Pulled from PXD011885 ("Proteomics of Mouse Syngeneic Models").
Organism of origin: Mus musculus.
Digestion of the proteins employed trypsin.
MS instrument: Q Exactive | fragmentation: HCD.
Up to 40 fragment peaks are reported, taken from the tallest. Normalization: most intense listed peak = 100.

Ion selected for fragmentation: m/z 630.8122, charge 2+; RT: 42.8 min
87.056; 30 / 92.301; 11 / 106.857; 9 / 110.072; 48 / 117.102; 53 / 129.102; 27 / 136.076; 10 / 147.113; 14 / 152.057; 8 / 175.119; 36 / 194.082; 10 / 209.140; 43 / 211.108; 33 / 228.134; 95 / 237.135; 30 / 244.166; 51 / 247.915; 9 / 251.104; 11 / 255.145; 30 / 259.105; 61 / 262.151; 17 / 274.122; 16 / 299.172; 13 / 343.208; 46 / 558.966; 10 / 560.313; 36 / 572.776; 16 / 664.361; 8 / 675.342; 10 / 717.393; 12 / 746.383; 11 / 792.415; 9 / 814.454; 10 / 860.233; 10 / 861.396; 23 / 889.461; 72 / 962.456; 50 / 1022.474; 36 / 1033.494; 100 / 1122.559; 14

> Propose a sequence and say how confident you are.
VQATDADTGLNR, probability 99%

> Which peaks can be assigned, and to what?
87.056 -> imm(N), 175.119 -> y1, 211.108 -> b2-NH3, 228.134 -> b2, 299.172 -> b3, 560.313 -> y5, 675.342 -> y6, 746.383 -> y7, 962.456 -> y9, 1033.494 -> y10

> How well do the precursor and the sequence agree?
Taking 630.8126 as the calculated m/z, the error equals -0.6 ppm.